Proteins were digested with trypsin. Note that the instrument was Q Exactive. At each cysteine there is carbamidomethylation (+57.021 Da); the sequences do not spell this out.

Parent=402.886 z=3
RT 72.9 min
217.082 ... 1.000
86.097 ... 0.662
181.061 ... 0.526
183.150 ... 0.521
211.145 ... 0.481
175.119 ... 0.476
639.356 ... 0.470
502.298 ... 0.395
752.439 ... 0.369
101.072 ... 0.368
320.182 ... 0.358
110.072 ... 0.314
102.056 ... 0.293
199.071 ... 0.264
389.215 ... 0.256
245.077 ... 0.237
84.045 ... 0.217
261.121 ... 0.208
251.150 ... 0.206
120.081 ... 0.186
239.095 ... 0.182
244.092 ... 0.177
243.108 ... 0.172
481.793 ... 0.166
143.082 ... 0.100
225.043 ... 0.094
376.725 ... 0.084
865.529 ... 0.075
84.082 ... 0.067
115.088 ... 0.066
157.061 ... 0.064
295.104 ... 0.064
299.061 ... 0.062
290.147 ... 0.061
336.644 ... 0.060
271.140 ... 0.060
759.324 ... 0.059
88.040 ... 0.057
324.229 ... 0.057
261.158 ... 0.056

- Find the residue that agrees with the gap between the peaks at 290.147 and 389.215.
  Gap: 99.068 | Match: valine (V) | Residue mass: 99.068

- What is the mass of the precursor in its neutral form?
  The m/z less the proton mass (1.00728), all multiplied by 3, is 1205.636 Da.

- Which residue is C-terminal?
  R (arginine).

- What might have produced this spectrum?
  DEPLLHLVDR (prob. 0.99)

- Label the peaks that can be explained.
  m/z 84.045: imm. E-H2O
m/z 86.097: imm. L/I
m/z 88.040: a(1)
m/z 102.056: imm. E
m/z 110.072: imm. H
m/z 175.119: y(1)
m/z 183.150: int. PL-CO
m/z 211.145: int. PL
m/z 217.082: a(2)
m/z 245.077: b(2)
m/z 251.150: int. LH
m/z 290.147: y(2)
m/z 320.182: y(5)++
m/z 324.229: int. PLL
m/z 376.725: y(6)++
m/z 389.215: y(3)
m/z 481.793: y(8)++
m/z 502.298: y(4)
m/z 639.356: y(5)
m/z 752.439: y(6)
m/z 865.529: y(7)

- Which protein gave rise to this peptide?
  D-isomer specific 2-hydroxyacid dehydrogenase, NAD-binding protein (Pden_4037, A1B9A9), residues 293 to 302.

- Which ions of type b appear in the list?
  b2.

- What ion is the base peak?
  m/z 217.082: a(2), the first 2 residues (DE), charge 1+, minus CO.

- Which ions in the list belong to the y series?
  y1, y2, y3, y4, y5, y6, y7 and y8.